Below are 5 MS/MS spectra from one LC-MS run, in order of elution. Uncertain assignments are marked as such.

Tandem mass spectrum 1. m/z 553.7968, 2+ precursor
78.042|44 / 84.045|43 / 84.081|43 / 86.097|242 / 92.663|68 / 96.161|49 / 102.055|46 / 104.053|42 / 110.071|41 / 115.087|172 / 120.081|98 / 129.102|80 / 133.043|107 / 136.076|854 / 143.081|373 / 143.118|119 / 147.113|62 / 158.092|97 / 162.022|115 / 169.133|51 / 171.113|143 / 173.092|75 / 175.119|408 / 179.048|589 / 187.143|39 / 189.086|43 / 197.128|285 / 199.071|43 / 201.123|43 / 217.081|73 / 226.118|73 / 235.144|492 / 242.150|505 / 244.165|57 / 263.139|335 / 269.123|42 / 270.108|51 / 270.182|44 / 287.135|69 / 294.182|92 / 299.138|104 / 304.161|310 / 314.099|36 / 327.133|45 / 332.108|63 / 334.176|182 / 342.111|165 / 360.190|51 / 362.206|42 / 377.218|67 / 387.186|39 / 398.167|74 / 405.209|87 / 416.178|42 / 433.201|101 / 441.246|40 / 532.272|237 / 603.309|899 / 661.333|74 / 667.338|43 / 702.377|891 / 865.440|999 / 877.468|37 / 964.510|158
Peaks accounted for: 84.045: imm(E-H2O), 102.055: imm(E), 115.087: a2, 136.076: imm(Y), 143.081: b2, 143.118: int. AV-CO, 158.092: y1-NH3, 171.113: int. AV, 175.119: y1, 235.144: int. VY-CO, 242.150: b3, 263.139: int. VY, 270.182: int. VAV, 287.135: y2-NH3, 304.161: y2, 334.176: int. AVY, 362.206: int. VYV, 377.218: a4, 405.209: b4, 416.178: y3-NH3, 433.201: y3, 532.272: y4, 603.309: y5, 702.377: y6, 865.440: y7, 964.510: y8
Sequence: AAVYVAVEER (confidence 99%)
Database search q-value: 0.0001 | Peptide ends: one end was not made by the enzyme

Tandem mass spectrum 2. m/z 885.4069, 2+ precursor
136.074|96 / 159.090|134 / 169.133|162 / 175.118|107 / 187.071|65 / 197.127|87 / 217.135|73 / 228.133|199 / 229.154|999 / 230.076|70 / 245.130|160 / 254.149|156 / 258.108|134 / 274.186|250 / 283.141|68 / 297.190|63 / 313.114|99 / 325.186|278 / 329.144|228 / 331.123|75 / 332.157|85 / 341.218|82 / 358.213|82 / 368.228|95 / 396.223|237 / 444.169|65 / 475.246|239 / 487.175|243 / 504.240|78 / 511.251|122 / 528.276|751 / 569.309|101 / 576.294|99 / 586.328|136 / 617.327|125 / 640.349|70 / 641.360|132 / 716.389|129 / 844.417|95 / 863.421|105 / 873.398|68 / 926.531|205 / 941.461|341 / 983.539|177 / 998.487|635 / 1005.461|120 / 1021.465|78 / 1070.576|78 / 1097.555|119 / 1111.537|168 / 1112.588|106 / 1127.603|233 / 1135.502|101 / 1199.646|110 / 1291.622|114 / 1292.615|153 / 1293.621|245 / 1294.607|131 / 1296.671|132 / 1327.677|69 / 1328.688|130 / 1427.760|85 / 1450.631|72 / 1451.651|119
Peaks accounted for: 159.090: imm(W), 258.108: b2, 487.175: b4, 844.417: y8, 941.461: y9, 998.487: y10, 1097.555: y11
Sequence: [Carbamyl]-DVNDWVGPPNDNGVTK (confidence 35%)

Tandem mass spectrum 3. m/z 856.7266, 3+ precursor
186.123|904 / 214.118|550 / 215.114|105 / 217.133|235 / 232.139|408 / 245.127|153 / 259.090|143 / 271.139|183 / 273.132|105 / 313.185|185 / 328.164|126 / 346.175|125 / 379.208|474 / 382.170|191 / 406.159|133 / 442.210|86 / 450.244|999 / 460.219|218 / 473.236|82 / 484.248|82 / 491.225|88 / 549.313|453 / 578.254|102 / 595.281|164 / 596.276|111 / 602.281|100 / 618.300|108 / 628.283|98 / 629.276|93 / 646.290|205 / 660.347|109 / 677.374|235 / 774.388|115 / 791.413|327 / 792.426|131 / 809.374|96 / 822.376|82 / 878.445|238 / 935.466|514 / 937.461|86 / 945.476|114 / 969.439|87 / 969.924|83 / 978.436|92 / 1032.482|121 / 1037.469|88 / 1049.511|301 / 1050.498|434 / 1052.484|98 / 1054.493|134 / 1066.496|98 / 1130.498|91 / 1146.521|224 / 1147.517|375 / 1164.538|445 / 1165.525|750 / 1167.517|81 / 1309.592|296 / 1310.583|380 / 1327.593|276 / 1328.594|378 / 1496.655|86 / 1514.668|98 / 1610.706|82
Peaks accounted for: 186.123: a2, 214.118: b2, 215.114: y2-NH3, 217.133: int. PF-CO, 232.139: y2, 245.127: int. PF, 313.185: b3, 328.164: int. PFT-H2O, 346.175: int. PFT, 379.208: y3, 450.244: y4, 549.313: y5, 595.281: b6-H2O, 660.347: y6-NH3, 677.374: y6, 774.388: y7-NH3, 791.413: y7, 878.445: y8, 935.466: y9, 969.439: y17-H2O 2+, 969.924: y17-NH3 2+, 978.436: y17 2+, 1032.482: y10-NH3, 1037.469: b10-H2O, 1049.511: y10, 1146.521: y11-H2O, 1147.517: y11-NH3, 1164.538: y11, 1309.592: y12-H2O, 1310.583: y12-NH3, 1327.593: y12, 1328.594: y12 isotope, 1496.655: y13-NH3, 1610.706: y14
Sequence: NVVDGQPFTN[Ammonia-loss]WYDNGSNQVAFGR (confidence 45%); NVVDGQ[Ammonia-loss]PFTNWYDNGSNQVAFGR (confidence 10%); NVVDGQPFTNWYDN[Ammonia-loss]GSNQVAFGR (confidence 5%)
The peaks do not settle the modification site.

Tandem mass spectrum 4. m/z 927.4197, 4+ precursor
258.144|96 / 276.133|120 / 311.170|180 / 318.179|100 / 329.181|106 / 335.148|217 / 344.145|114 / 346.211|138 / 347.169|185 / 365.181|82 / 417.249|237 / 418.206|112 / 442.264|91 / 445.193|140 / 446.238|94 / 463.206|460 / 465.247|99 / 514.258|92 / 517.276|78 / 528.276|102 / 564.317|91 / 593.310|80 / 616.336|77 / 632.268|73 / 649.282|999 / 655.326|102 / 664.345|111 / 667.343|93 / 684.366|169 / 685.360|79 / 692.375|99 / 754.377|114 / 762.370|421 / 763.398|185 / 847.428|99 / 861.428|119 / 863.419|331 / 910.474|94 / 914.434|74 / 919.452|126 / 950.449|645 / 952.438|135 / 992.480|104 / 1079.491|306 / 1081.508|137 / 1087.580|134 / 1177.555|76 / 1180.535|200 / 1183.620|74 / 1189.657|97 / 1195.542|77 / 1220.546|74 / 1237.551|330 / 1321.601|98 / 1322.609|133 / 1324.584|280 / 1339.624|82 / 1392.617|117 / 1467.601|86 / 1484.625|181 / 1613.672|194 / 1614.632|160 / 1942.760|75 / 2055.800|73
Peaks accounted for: 258.144: b3, 311.170: b4-H2O, 329.181: b4, 335.148: y2, 344.145: int. LDD, 442.264: b5, 445.193: y3-H2O, 463.206: y3, 649.282: y4, 655.326: int. PITLDD, 667.343: b8-NH3, 684.366: b8, 762.370: y5, 847.428: b9, 863.419: y6, 950.449: y7, 1079.491: y8, 1177.555: b13-H2O, 1180.535: y9, 1220.546: y10-NH3, 1237.551: y10, 1321.601: b15-H2O, 1322.609: b15-NH3, 1324.584: y11, 1339.624: b15, 1467.601: y12-NH3, 1484.625: y12, 1613.672: y13
Sequence: AVSALGNAYFGSGSGPITLDDVEC[Carbamidomethyl]SGTESTLWQC[Carbamidomethyl]R as its M+1 isotope (confidence 45%)

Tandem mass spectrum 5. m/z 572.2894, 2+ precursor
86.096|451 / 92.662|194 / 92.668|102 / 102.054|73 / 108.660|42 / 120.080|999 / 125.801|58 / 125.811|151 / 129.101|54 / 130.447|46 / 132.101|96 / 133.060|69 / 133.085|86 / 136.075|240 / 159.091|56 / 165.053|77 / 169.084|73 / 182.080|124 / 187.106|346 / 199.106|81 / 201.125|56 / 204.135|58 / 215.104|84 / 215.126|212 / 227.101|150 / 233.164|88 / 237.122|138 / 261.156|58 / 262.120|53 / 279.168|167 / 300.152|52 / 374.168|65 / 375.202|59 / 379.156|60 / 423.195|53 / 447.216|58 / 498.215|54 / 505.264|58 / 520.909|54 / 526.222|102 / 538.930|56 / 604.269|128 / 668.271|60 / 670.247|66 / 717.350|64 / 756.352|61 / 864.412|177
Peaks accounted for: 86.096: imm(L/I), 102.054: imm(E), 120.080: imm(F), 132.101: y1, 136.075: imm(Y), 199.106: int. PE-CO, 227.101: int. PE, 237.122: a2, 261.156: y2-H2O, 279.168: y2, 374.168: int. PEF, 375.202: int. NFL, 379.156: b3, 505.264: y4, 526.222: b4
Sequence: TYNFLPEFL (confidence 75%)

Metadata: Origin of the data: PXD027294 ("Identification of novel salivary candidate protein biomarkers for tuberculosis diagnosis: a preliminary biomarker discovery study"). Sample origin: Homo sapiens. Sample details: material: saliva. Digest: trypsin. Measured on Q Exactive (HCD).